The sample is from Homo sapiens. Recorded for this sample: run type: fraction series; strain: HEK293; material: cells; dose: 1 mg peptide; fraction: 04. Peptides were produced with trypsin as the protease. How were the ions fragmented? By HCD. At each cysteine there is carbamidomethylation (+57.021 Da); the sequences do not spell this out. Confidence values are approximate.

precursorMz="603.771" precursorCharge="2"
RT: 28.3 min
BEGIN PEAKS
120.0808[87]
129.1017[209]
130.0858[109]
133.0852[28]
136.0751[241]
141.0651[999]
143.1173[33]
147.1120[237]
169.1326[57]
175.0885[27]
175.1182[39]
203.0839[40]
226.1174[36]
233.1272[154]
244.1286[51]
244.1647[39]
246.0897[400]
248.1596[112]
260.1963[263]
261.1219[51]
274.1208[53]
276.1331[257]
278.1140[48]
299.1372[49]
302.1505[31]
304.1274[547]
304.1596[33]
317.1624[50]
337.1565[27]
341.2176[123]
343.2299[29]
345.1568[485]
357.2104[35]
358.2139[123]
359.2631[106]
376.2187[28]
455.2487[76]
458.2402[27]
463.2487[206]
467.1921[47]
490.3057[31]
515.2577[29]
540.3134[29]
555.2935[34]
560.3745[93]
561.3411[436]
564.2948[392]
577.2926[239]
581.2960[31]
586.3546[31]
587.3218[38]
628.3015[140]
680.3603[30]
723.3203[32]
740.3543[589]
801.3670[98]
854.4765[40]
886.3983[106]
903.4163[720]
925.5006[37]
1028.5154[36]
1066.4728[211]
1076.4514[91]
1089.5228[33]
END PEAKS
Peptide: (+43.01)-PYYYNSQTK
Match probability: 0.99
Other candidates: none close
Modified residues: carbamylation on the N-terminus | Monoisotopic mass: 1205.5353 Da | Matched intensity: 54% | Cleavages seen: 8 of 8 | Species: Homo sapiens | Order not shown by the fragments: none
Peak labels:
- y1-H2O+, 129.1017
- y1-NH3+, 130.0858
- immonium Y, 136.0751
- b1+, 141.0651
- y1+, 147.1120
- y2+, 248.1596
- a2+, 276.1331
- internal YN, 278.1140
- b2+, 304.1274
- y3+, 376.2187
- y4+, 463.2487
- b3+, 467.1921
- y5+, 577.2926
- y6-NH3+, 723.3203
- y6+, 740.3543
- y7-NH3+, 886.3983
- y7+, 903.4163
- y8+, 1066.4728